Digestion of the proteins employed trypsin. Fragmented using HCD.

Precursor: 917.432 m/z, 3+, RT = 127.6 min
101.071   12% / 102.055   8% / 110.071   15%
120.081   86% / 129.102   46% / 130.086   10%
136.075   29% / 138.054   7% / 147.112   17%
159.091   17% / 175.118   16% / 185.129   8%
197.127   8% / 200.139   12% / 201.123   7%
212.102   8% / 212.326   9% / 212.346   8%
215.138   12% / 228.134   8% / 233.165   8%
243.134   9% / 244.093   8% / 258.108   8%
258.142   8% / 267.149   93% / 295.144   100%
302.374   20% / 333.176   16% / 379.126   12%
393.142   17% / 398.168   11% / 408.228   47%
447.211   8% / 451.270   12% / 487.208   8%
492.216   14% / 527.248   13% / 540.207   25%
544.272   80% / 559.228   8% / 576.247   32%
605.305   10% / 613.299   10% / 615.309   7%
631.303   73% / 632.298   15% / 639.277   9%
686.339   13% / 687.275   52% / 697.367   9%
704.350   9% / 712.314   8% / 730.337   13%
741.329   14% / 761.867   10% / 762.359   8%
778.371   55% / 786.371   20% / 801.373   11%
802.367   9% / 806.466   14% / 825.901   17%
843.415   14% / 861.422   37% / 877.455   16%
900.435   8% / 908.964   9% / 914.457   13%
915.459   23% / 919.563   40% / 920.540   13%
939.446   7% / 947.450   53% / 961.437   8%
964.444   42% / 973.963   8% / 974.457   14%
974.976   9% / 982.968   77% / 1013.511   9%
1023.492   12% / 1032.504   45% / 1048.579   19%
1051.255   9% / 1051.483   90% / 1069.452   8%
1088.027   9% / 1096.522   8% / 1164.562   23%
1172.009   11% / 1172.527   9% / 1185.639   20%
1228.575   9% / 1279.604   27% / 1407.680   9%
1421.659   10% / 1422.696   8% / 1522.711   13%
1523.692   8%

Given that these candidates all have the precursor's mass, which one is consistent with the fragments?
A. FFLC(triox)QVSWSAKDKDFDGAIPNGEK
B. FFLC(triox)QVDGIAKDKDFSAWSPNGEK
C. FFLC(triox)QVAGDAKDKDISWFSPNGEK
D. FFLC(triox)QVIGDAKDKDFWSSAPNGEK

The answer is C. In terms of matched b and y ions, the counts are 16 for A, 15 for B, 26 for C and 15 for D.

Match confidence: fairly high
Fragment ions: y1 at 147.112, y3 at 333.176, y4 at 447.211, y5 at 544.272, y6 at 631.303, y7 at 778.371, y8 at 964.444, y9 at 1051.483, y10 at 1164.562, y11 at 1279.604, y12 at 1407.680, y12(2+) at 704.350, y13 at 1522.711, y13(2+) at 761.867, y14(2+) at 825.901, y15(2+) at 861.422, y17(2+) at 947.450, y18(2+) at 982.968, y19(2+) at 1032.504, y20(2+) at 1096.522, y21(2+) at 1172.009, b2 at 295.144, b3 at 408.228, b4 at 559.228, b5 at 687.275, b11 at 1228.575, y1-H2O at 129.102, y1-NH3 at 130.086, y2-H2O at 258.142, y5-NH3 at 527.248, y6-H2O at 613.299, y18-H2O(2+) at 973.963, y18-NH3(2+) at 974.457, y19-H2O(2+) at 1023.492, y20-NH3(2+) at 1088.027, a2 at 267.149, int(AK) at 200.139, int(IS) at 201.123, int(PN) at 212.102, int(QV) at 228.134, int(AGD) at 244.093, int(C(triox)QV) at 379.126, int(LC(triox)Q) at 393.142, int(PNGE) at 398.168, int(LC(triox)QV) at 492.216, int(FLC(triox)Q) at 540.207, imm(Q) at 101.071, imm(E) at 102.055, imm(F) at 120.081, imm(W) at 159.091, y6 isotope at 632.298, y13(2+) isotope at 762.359, y21(2+) isotope at 1172.527, y13 isotope at 1523.692